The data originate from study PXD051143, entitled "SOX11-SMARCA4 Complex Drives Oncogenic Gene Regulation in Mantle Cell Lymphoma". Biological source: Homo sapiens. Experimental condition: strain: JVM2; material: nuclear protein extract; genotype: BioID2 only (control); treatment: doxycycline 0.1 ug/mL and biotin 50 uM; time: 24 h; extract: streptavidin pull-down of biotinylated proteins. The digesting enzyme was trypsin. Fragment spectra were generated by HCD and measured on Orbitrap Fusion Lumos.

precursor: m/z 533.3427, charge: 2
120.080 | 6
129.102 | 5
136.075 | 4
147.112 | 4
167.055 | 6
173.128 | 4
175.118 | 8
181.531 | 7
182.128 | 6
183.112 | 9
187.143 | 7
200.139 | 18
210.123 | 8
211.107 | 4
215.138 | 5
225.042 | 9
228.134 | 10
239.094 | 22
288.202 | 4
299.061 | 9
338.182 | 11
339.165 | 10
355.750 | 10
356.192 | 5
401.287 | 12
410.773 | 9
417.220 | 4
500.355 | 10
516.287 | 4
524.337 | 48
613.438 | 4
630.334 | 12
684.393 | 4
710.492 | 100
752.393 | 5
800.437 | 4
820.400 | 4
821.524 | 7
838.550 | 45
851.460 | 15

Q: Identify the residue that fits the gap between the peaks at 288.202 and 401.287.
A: The difference is 113.085, which corresponds to leucine or isoleucine (L/I), residue mass 113.084.

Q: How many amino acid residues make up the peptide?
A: 9 residues long.

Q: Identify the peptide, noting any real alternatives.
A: QVQPLVLLR (firm, 99%)

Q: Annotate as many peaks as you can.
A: y(1) (175.12); y(2) (288.20); y(3) (401.29); y(4) (500.36); y(5) (613.44); y(6) (710.49); y(6)++ (355.75); y(7) (838.55); b(2) (228.13); b(3) (356.19); y(7)-NH3 (821.52); b(2)-H2O (210.12); b(2)-NH3 (211.11); b(3)-H2O (338.18); b(3)-NH3 (339.17); a(2) (200.14); precursor-H2O++ (524.34)

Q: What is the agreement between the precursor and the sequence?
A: The calculated value is m/z 533.3426, and the resulting error is +0.2 ppm.

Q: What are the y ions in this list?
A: y1, y2, y3, y4, y5, y6 and y7.